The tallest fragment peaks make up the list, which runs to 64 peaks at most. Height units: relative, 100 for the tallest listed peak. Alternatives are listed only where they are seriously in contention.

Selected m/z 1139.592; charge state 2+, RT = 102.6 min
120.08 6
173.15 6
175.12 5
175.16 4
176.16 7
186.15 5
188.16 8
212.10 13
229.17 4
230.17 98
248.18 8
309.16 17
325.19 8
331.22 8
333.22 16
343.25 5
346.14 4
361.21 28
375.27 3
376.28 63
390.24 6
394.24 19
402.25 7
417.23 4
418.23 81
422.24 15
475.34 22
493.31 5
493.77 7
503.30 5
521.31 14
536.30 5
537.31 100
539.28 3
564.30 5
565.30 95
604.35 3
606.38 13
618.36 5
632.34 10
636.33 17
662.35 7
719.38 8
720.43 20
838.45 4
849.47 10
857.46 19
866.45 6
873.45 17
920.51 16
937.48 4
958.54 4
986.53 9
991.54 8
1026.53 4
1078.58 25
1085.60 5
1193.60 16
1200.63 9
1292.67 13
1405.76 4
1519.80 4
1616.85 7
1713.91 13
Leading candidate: [TMT6plex]-MGFPPNIVDSAAENMVK[TMT6plex]
Match confidence: 99%
Modifications: a TMT 6/10/11-plex tag on the N-terminus and a TMT 6/10/11-plex tag on K17 | Elemental formula: C95[13C]8H166N22[15N]2O29S2 | Calculated mass: 2277.1903 Da | Intensity explained: 83% | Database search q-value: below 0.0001 | Residues whose order the peaks leave open: none
Peaks accounted for: imm F (120.08) | internal PN (212.10) | intact tag (230.17) | internal PPN (309.16) | internal PNI (325.19) | a1 (333.22) | b1 (361.21) | y1 (376.28) | a2 (390.24) | b2 (418.23) | internal PPNI (422.24) | y2 (475.34) | internal PPNIV (521.31) | a3 (537.31) | internal PNIVD (539.28) | b3 (565.30) | y3 (606.38) | internal PPNIVD (636.33) | b4 (662.35) | y4 (720.43) | y5 (849.47) | y14++ (857.46) | b6 (873.45) | y6 (920.51) | a7 (958.54) | b7 (986.53) | y7 (991.54) | y8 (1078.58) | b8 (1085.60) | y9 (1193.60) | b9 (1200.63) | y10 (1292.67) | y11 (1405.76) | y12 (1519.80) | y13 (1616.85) | y14 (1713.91)

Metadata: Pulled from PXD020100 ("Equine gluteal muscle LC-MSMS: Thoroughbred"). The sample originates from Equus caballus. Snap-frozen gluteus medius lysed in RIPA with protease inhibitors, FASP trypsin digestion, TMT11 labelling, fractionation, 125 min PepMap RSLC nanoLC, Q Exactive HF-X, top-20 HCD (120k MS1, 45k MS2). Sample conditions: strain: Thoroughbred; material: gluteus medius muscle; mixed groups: 5 RER-susceptible and 5 control horses in one TMT11 multiplex. Proteins were digested with trypsin.